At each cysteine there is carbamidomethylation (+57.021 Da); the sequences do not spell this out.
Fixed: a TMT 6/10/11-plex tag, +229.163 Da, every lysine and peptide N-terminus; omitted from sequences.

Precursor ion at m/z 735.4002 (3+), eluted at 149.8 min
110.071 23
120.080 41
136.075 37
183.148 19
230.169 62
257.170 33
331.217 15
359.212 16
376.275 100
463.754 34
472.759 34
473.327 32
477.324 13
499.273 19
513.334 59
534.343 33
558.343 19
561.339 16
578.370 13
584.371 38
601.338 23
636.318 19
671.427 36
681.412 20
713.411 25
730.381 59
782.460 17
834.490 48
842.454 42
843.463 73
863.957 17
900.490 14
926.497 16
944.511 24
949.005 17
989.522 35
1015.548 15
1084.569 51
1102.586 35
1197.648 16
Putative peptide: ELEELTASLFEEAHK
Certainty: 0.99
Calculated monoisotopic mass: 2203.1778 Da
Matched intensity: 64%
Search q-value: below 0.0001
Order taken from the database: L2-E3
Fragment matches:
| m/z | ion |
|---|---|
| 376.275 | y1 |
| 513.334 | y2 |
| 257.170 | y2++ |
| 584.371 | y3 |
| 713.411 | y4 |
| 842.454 | y5 |
| 989.522 | y6 |
| 359.212 | b1 |
| 601.338 | b3 |
| 730.381 | b4 |
| 843.463 | b5 |
| 944.511 | b6 |
| 1015.548 | b7 |
| 1102.586 | b8 |
| 926.497 | b6-H2O |
| 1084.569 | b8-H2O |
| 1197.648 | b9-H2O |
| 331.217 | a1 |
| 110.071 | imm H |
| 120.080 | imm F |
| 230.169 | tag ion |

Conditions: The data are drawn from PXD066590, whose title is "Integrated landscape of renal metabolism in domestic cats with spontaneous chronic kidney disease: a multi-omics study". Taxon: Felis catus. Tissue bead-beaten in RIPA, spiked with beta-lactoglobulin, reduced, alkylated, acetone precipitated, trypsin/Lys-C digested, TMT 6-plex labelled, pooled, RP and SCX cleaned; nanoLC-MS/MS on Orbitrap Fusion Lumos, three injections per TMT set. Sample conditions: material: kidney cortex. The digestion used trypsin. Instrument for these spectra: Orbitrap Fusion Lumos.